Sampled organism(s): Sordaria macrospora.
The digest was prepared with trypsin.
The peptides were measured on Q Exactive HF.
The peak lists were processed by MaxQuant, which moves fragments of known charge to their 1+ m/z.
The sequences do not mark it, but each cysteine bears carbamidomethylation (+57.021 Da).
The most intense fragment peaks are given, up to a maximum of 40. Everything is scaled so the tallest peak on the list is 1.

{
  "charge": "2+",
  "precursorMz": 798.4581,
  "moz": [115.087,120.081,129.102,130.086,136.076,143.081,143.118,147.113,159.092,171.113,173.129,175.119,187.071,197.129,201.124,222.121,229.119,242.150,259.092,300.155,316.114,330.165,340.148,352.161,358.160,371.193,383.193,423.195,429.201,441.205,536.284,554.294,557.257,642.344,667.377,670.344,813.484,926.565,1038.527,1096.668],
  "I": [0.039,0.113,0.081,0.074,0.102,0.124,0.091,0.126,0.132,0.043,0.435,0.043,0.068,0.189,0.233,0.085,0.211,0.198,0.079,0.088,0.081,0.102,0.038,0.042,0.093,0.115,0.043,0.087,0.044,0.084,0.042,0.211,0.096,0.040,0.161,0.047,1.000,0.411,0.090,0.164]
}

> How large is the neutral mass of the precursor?
With 1.00728 as the proton mass, (m/z − 1.00728) × 2 = 1594.902 Da.

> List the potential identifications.
AAVEEGILPGGGTALIK - very likely

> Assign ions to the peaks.
115.087 (a2), 129.102 (y1-H2O), 130.086 (y1-NH3), 143.081 (b2), 143.118 (int(AV-CO)), 147.113 (y1), 171.113 (int(AV)), 187.071 (int(EG)), 201.124 (int(VE-CO)), 229.119 (int(VE)), 242.150 (b3), 259.092 (int(EE)), 300.155 (int(AVE)), 316.114 (int(EEG)), 340.148 (int(VEE-H2O)), 358.160 (int(VEE)), 371.193 (b4), 429.201 (int(AVEE)), 557.257 (b6), 642.344 (a7), 670.344 (b7), 813.484 (y9), 926.565 (y10), 1096.668 (y12)

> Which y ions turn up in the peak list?
y1, y9, y10 and y12.

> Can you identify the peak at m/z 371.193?
m/z 371.193 is due to b4, that is, the first 4 residues (AAVE), charge 1+.

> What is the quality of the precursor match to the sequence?
+5.4 ppm, based on a calculated m/z of 798.4538.